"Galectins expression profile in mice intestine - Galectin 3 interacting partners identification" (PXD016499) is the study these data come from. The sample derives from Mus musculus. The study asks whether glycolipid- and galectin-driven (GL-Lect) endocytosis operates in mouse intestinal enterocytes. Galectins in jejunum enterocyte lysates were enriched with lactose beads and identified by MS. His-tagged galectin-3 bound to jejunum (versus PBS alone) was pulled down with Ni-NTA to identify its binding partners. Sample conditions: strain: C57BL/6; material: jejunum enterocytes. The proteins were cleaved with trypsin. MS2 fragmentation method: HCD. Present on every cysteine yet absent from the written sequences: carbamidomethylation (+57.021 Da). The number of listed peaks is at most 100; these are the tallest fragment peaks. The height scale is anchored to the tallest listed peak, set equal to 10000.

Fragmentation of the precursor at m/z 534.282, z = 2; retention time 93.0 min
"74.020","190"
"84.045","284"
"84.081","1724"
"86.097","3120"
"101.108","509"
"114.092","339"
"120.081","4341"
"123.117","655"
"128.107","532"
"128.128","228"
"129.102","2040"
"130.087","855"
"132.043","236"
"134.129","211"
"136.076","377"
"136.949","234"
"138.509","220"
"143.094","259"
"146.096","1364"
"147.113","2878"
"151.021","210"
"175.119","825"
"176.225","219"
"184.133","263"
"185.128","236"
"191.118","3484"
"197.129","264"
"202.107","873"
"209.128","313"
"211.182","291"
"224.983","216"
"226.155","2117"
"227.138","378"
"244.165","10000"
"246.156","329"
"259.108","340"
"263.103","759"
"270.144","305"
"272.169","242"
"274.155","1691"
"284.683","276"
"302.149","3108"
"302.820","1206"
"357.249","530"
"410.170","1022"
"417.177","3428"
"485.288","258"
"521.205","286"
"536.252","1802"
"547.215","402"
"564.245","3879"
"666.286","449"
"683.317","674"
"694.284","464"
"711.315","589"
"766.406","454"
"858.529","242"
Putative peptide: (+26)-FQDFFIPK
Probability: 0.90
PTMs: an acetaldehyde adduct on the N-terminus | Monoisotopic mass: 1066.5488 Da | Share of listed intensity explained: 77% | Organism: Mus musculus | Neutral mass: 1066.549 Da | Residues whose order the peaks leave open: F1-Q2
Assigned peaks: Imm-Q-NH3 at 84.05, Imm-K-NH3 at 84.08, Imm-L/I at 86.10, Imm-K at 101.11, Imm-F at 120.08, y1-H2O at 129.10, y1-NH3 at 130.09, a1 at 146.10, y1 at 147.11, y2-H2O at 226.16, y2-NH3 at 227.14, y2 at 244.17, int DF at 263.10, a2 at 274.16, b2 at 302.15, y3 at 357.25, int DFF at 410.17, b3 at 417.18, a4 at 536.25, b4-NH3 at 547.22, b4 at 564.25, a5 at 683.32, b5-NH3 at 694.28, b5 at 711.32, y6 at 766.41